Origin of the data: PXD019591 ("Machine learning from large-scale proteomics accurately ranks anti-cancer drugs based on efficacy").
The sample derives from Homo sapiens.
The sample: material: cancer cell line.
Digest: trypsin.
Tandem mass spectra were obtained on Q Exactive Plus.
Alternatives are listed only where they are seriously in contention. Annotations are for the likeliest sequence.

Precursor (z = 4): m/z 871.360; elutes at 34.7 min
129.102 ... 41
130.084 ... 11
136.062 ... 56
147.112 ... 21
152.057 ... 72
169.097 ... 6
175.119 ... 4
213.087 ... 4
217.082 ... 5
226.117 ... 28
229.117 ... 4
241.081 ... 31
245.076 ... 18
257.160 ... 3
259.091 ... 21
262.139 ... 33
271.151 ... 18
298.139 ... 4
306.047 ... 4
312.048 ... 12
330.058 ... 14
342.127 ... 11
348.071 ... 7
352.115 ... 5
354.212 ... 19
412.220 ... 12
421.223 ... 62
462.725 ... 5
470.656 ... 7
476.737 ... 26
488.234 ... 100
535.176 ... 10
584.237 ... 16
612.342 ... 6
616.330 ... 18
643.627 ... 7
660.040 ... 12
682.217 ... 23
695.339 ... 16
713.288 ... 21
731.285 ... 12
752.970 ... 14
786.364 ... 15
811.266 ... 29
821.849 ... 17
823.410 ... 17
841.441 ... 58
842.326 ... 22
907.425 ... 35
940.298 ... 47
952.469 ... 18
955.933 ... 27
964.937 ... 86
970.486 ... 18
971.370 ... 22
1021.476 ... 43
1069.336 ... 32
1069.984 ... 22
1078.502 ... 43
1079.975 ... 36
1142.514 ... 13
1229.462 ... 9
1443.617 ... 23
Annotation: y1 +K 147.112, y2 +D 262.139, y4 +PE 488.234, y5 +K 616.330, y7 +PQ 841.441, y7++ 421.223, y8 +E 970.486, y12 1443.617, y13++ +K 786.364, y15++ +LE 907.425, y16++ +D 964.937, y16+++ 643.627, y17++ +I 1021.476, y18++ +N 1078.502, b2 +NR 271.151, b5 +S[Phospho]ED 682.217, b6 +E 811.266, b7 +E 940.298, b7++ 470.656, b8 +E 1069.336, b8++ 535.176, y1-H2O 129.102, y1-NH3 130.084, y7-H2O++ 412.220, y8-H2O 952.469, y8-H2O++ 476.737, y16-H2O++ 955.933, y18-NH3++ 1069.984, b5-H3PO4 584.237, b6-H3PO4 713.288, b7-H3PO4 842.326, b8-H3PO4 971.370, b10-H3PO4 1229.462, ED-CO internal 217.082, PQ internal 226.117, ID internal 229.117, EE-H2O internal 241.081, ED internal 245.076, QK internal 257.160, EE internal 259.091, DEP internal 342.127, PQK internal 354.212, PQKPED internal 695.339
Proposed sequence: NRS[Phospho]EDEEEEENIDLEKNDEDEPQKPEDK
P(correct): 99%
Molecular formula: C136H213N38O67P | Theoretical neutral mass: 3481.4166 Da | Share of listed intensity explained: 78% | Bond coverage: 17 of 27 | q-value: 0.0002 | From protein: Iroquois-class homeodomain protein IRX-5 (IRX5, P78411) | Protein positions: 183-210 | Order not shown by the fragments: N1-R2, S3-D5, L14-E15, N17-D20, P22-Q23, P25-E26